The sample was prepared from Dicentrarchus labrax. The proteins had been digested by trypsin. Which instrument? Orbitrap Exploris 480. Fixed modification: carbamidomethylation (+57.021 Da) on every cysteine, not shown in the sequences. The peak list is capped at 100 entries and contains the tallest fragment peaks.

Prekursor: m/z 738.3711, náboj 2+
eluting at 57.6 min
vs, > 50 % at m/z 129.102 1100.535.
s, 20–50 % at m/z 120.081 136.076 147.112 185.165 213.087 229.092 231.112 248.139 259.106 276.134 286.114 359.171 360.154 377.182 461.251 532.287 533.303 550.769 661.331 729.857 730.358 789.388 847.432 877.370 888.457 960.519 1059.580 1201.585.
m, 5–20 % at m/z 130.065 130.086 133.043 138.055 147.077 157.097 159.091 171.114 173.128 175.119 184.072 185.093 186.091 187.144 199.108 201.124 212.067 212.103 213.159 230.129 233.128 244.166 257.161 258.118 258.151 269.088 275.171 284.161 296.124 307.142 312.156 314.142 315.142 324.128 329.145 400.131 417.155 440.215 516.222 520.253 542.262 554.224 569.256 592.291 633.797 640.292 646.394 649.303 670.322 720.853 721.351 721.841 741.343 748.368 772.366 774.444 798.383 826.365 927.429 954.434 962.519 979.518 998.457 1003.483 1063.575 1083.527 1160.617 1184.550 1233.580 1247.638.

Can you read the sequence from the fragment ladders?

At charge 2+, a precursor m/z of 738.3711 gives a neutral mass of 1474.728 Da.

In the y series, reading runs from the C-terminus and begins at water plus a proton (19.018):
y1 147.112: +128.094 = K
y2 307.142: +160.030 = C(+57.02)
y4 520.253: +213.111 = a gap that may be G + R, or N + V (this step gives no order)
y6 748.368: +228.115 = a gap that may be D + L/I, or E + V (this step gives no order)
y7 847.432: +99.064 = V
y8 960.519: +113.087 = L/I
y9 1059.580: +99.061 = V
y11 1247.638: +188.058 = a gap that may be G + M (this step gives no order)
From the final y ion to the whole peptide (MH+): 228.10 = a gap that may be D + L/I, or E + V, or M + P, or N + N (this step gives no order)

The b ions, taken from the N-terminus, build up from a proton (1.007):
b2 229.092: +228.085 = a gap that may be M + P, or N + N (this step gives no order)
b3 286.114: +57.022 = G
b4 417.155: +131.041 = M
b5 516.222: +99.067 = V

What the steps support is {228.085}GMVLV{228.115}{213.111}CK; they leave the rest open. L is written for L/I.

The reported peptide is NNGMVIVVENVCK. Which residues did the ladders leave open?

The gap of 228.085 is NN, calculated 228.086.
The gap of 228.115 is VE, calculated 228.111.
The gap of 213.111 is NV, calculated 213.111.
Whole peptide: calculated 1474.727 Da, measured 1474.728.

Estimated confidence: secure
Assignments: {"129.102": "y1-H2O+", "130.086": "y1-NH3+", "133.043": "imm C(cam)", "147.112": "y1+", "212.067": "b2-NH3+", "229.092": "b2+", "258.118": "a3+", "269.088": "b3-NH3+", "286.114": "b3+", "307.142": "y2+", "400.131": "b4-NH3+", "417.155": "b4+", "516.222": "b5+", "520.253": "y4+", "729.857": "p-NH3++", "730.358": "y6-H2O+", "748.368": "y6+", "847.432": "y7+", "960.519": "y8+", "1059.580": "y9+", "1247.638": "y11+"}
Further peaks fit a co-eluting peptide: QFTPDVQEAWQK (2+, m/z 738.86): y2+ 275.171, b2+ 276.134, b3+ 377.182, y3+ 461.251, y4+ 532.287, y5+ 661.331, y6+ 789.388, y7+ 888.457, y8+ 1003.483, y9+ 1100.535, y10+ 1201.585